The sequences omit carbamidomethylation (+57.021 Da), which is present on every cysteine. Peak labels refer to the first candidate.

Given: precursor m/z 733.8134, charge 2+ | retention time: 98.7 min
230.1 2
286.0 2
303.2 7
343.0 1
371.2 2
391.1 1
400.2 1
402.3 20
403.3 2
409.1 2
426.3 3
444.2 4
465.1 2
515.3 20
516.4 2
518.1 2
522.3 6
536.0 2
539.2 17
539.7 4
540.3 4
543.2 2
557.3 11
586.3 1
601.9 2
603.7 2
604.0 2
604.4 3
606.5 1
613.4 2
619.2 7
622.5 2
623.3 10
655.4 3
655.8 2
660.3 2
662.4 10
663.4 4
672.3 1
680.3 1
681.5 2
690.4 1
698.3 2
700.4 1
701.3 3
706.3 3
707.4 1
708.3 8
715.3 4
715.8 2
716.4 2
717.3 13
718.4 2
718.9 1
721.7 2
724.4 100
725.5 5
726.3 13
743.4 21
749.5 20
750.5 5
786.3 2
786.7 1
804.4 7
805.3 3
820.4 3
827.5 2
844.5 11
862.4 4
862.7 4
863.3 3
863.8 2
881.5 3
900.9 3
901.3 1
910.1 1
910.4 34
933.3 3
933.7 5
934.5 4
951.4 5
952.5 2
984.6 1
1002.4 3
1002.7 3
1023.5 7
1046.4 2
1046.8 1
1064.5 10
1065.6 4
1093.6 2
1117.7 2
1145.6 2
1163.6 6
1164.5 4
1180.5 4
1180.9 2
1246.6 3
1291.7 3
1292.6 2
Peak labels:
m/z 465.1: y4
m/z 623.3: y6 +SA
m/z 724.4: y7 +T
m/z 910.4: y8 +W
m/z 1023.5: y9 +L
m/z 444.2: b4
m/z 557.3: b5 +L
m/z 743.4: b6 +W
m/z 844.5: b7 +T
m/z 1002.4: b9 +SA
m/z 1246.6: b11 +DE
m/z 518.1: y5-H2O
m/z 706.3: y7-H2O
m/z 426.3: b4-H2O
m/z 539.2: b5-H2O
m/z 726.3: b6-NH3
m/z 707.4: y7-H2O 13C
Candidate peptides:
1) DNLTLWTSADEDS: 99%
Precursor error: -5.9 ppm
Bonds covered: 6 of 12
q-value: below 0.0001
Source protein: 14-3-3 domain-containing protein (AB1Y20_000121, A0AB34K6X7)
Position in protein: 229-241
Species: Prymnesium parvum
Precursor neutral mass: 1465.612 Da
Order taken from the database: D1-T4, S8-A9, D10-E11, D12-S13

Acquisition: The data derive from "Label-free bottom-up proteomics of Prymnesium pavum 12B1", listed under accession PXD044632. The sample originates from Prymnesium parvum. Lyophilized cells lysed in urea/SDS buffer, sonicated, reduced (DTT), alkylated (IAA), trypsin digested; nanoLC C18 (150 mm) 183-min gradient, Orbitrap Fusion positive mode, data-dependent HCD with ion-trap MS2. Sample conditions: strain: 12B1; material: lyophilized cell pellet; extract: tryptic peptides (urea/SDS lysate). The proteins underwent trypsin digestion. Run on Orbitrap Fusion, fragmented with CID. Fragments were measured at unit resolution, so match them within 0.5 m/z.